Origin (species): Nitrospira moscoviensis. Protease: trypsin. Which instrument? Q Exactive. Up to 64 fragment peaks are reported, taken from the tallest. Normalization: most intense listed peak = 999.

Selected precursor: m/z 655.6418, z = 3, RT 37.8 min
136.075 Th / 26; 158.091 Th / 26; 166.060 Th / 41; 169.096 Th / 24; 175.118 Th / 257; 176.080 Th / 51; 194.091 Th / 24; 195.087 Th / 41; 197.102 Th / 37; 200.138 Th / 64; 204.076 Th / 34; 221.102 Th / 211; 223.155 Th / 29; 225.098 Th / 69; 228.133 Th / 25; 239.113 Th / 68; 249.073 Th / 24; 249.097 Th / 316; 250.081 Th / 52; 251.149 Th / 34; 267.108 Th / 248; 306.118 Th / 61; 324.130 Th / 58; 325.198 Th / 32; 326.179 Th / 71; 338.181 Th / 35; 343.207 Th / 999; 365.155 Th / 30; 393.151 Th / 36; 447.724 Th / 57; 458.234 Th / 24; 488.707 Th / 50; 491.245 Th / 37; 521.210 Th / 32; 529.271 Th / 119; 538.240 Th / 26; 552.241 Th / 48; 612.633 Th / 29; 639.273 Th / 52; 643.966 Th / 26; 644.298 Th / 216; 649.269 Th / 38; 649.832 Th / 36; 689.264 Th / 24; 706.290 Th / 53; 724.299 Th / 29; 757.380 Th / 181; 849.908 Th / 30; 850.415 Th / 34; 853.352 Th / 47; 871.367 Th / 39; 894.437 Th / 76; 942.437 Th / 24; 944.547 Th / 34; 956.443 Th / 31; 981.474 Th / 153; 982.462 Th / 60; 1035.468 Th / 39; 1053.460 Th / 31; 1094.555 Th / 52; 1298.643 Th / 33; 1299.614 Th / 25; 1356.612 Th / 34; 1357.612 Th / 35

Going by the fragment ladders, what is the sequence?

At charge 3+, a precursor m/z of 655.6418 gives a neutral mass of 1963.904 Da.

Reading the y ions from the C-terminus, with water plus a proton (19.018) as the start:
y1 175.118: +156.100 = R
y3 343.207: +168.089 = a gap that fits A + P (order open)
y4 458.234: +115.027 = D
y5 529.271: +71.037 = A
y6 644.298: +115.027 = D
y7 757.380: +113.082 = L/I
y8 894.437: +137.057 = H
y9 981.474: +87.037 = S
y10 1094.555: +113.081 = L/I
y12 1298.643: +204.088 = a gap that fits F + G (order open)
Step from the last y ion to MH+: 666.27 = a gap, not read here

b series, read from the N-terminus, starting from a proton (1.007):
b2 267.108: +266.101 = a gap that fits E + H (order open)
b3 324.130: +57.022 = G
b? 724.299: +400.169 = a gap, not read here
b? 871.367: +147.068 = F

Between the cleavages of b 324.130 and y 1298.643, by the precursor mass: 343.15 = a gap, not read here
Between the cleavages of b 724.299 and y 1298.643, by the precursor mass: 57.02 = G

Together the steps give [266.101 Da]G[343.15 Da]GFLSHLDAD[168.089 Da]R, with each open stretch written as its mass. Read L as L or I.

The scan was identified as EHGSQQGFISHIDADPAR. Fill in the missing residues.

266.101 Da is EH, whose residues add up to 266.102.
343.15 Da is SQQ, whose residues add up to 343.149.
168.089 Da is PA, whose residues add up to 168.090.
Total: 1963.914 Da calculated, 1963.904 Da from the precursor.

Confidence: 0.99
Fragment annotation:
y1: 175.118
y3: 343.207
y4: 458.234
y5: 529.271
y6: 644.298
y7: 757.380
y8: 894.437
y8(2+): 447.724
y9: 981.474
y10: 1094.555
y12: 1298.643
y12(2+): 649.832
y16(2+): 849.908
y17(3+): 612.633
b2: 267.108
b3: 324.130
b7: 724.299
b8: 871.367
y1-NH3: 158.091
y3-H2O: 325.198
y3-NH3: 326.179
b2-H2O: 249.097
b3-H2O: 306.118
b4-H2O: 393.151
b5-H2O: 521.210
b6-H2O: 649.269
b7-H2O: 706.290
b8-H2O: 853.352
a2: 239.113
int(PA): 169.096
int(HG): 195.087
int(SH-CO): 197.102
int(HI-CO): 223.155
int(SH): 225.098
int(HI): 251.149
int(ISH): 338.181
y16(2+) 13C: 850.415